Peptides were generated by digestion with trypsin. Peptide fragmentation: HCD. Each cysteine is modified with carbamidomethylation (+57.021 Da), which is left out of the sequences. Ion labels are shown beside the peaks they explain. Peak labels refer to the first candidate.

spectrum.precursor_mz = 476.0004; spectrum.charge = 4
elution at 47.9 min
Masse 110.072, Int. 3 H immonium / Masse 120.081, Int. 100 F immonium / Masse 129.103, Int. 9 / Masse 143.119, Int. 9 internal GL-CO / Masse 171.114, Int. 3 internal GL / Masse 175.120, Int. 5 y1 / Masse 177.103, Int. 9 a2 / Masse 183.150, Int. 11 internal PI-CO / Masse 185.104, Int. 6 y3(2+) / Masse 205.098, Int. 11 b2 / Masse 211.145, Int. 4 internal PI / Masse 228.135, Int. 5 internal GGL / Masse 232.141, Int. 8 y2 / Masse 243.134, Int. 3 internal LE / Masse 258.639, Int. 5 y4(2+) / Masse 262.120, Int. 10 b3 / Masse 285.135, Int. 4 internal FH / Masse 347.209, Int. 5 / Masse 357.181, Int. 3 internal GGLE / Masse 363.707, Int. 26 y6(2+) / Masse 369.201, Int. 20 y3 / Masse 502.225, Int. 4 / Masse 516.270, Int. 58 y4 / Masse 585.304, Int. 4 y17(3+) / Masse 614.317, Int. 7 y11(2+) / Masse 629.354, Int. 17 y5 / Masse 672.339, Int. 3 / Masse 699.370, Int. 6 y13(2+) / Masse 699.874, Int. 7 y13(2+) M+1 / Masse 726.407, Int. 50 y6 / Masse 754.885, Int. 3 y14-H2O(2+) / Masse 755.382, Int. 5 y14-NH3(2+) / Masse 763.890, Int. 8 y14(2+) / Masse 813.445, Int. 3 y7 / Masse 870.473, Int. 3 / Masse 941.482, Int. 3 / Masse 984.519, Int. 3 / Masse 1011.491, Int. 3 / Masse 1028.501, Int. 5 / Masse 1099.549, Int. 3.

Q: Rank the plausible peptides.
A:
1. FGGLEGLKDNGSPIFHGR [confident, 99%]